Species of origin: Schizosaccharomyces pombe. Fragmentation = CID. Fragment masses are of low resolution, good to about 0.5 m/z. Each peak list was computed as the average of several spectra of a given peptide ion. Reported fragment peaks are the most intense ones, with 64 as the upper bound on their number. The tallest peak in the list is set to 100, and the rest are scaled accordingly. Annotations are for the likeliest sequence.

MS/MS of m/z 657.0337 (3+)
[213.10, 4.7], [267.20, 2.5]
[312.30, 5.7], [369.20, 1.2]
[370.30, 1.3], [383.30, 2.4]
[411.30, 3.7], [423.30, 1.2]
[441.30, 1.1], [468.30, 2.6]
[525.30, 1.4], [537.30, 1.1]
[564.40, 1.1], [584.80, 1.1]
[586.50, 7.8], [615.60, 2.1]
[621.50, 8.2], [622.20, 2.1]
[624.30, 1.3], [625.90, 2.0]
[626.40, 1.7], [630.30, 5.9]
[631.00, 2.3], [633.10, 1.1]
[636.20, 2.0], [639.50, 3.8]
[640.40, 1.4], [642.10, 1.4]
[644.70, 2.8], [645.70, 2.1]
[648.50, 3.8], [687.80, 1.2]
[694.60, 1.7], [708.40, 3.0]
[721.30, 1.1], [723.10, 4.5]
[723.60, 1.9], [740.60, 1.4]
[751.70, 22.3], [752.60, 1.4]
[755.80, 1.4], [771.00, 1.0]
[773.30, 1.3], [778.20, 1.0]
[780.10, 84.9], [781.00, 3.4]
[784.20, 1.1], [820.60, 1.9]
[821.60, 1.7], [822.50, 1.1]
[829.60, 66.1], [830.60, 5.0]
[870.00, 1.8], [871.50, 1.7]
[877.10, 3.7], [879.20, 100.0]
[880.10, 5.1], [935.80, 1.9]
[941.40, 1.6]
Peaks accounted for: 213.10 (b(2)) | 312.30 (b(3)) | 383.30 (a(4)) | 411.30 (b(4)) | 468.30 (b(5)) | 615.60 (y(11)++) | 723.10 (y(14)++) | 751.70 (y(15)++) | 780.10 (y(16)++) | 829.60 (y(17)++) | 879.20 (y(18)++)
Putative peptide: VLVVGGGSAGISVAHQIYNK
Est. probability: 99%
Formula: C88H145N25O26
Calculated monoisotopic mass: 1968.0793 Da
Intensity explained: 73%
Protein's organism: Schizosaccharomyces pombe
Residues whose order the peaks leave open: V1-L2, G7-A9, G10-K20